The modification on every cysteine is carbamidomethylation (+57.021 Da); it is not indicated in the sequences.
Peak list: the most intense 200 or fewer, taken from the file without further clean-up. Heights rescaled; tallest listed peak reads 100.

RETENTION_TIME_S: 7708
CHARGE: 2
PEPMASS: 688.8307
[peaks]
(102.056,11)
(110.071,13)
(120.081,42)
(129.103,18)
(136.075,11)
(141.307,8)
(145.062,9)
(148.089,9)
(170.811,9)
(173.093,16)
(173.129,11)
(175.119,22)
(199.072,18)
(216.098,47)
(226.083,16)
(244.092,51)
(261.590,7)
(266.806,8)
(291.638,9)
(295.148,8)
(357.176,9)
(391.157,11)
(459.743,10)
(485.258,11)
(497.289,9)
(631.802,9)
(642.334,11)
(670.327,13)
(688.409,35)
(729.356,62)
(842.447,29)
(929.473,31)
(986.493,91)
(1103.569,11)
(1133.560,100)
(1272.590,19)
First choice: no peptide assigned
Measured neutral mass: 1375.647 Da

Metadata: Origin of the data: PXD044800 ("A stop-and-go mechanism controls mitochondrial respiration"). Taxon: Saccharomyces cerevisiae. The sample: material: mitochondria. enzyme=trypsin. MS used: Orbitrap Exploris 480.